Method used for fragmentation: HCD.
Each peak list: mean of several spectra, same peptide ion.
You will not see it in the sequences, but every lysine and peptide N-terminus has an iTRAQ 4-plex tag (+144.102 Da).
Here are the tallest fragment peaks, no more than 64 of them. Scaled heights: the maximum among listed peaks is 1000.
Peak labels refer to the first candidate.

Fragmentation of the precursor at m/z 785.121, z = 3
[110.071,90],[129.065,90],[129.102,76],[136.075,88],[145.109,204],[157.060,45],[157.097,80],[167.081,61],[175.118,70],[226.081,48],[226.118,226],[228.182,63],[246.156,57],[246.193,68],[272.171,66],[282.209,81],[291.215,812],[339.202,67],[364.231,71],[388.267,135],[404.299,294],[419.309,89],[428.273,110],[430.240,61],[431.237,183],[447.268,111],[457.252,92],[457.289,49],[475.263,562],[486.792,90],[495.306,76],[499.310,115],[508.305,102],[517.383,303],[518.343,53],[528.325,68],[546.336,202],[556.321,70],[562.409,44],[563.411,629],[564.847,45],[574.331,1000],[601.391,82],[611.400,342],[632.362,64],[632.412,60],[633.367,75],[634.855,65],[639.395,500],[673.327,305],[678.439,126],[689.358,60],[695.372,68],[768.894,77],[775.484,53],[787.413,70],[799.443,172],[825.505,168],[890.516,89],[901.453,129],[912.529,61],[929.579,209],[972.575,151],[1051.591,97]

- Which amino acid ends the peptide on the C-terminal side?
  Lysine (K)

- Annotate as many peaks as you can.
  y1 291.215 | y2 563.411 | y2++ 282.209 | y3 678.439 | y4 825.505 | y5 972.575 | y5++ 486.792 | y12++ 890.516 | b1 246.156 | b3 475.263 | b4 574.331 | b6 799.443 | b7 912.529 | b3-H2O 457.252 | b4-H2O 556.321 | a3 447.268 | a4 546.336 | PQ internal 226.118 | PQI internal 339.202 | PQIINE internal 695.372 | intact tag 145.109

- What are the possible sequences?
  TTQVPQIINEIFFDKK
Probability correct: 0.99

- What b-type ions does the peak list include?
  b1, b3, b4, b6 and b7.